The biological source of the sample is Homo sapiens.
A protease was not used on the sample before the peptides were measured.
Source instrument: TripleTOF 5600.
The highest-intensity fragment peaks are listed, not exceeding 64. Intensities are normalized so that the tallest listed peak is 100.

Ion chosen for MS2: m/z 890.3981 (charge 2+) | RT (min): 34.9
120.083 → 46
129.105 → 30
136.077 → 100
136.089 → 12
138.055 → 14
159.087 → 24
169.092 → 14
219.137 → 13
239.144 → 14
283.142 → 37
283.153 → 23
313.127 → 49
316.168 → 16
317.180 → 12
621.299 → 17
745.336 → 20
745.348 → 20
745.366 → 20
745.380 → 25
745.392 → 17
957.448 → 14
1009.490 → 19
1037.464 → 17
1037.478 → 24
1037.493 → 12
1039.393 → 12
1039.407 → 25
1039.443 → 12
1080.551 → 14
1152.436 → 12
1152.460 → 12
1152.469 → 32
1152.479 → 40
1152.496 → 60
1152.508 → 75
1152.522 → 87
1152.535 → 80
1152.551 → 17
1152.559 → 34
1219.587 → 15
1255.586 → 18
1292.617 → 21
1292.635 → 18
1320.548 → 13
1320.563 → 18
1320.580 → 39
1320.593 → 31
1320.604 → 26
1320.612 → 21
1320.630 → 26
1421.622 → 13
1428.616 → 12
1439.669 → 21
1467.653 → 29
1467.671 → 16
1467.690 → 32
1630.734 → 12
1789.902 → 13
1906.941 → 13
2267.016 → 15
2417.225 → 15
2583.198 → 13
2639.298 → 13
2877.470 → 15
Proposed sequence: ISWRSDYEDPAFYM (confidence 90%)
Modified residues: none
Formula: C82H110N18O25S
Calculated monoisotopic mass: 1778.7610 Da
Mass error: +11.6 ppm
Cleavages seen: 6 of 13
Precursor neutral mass: 1778.782 Da
Residues the ladder does not order: I1-D6, Y7-E8, P10-A11
Identified fragments: 120.083 = Imm-F, 136.077 = Imm-Y, 313.127 = y2, 316.168 = int PAF, 745.366 = b6, 1037.464 = b8, 1152.496 = b9, 1320.580 = b11, 1439.669 = a12, 1467.653 = b12, 1630.734 = b13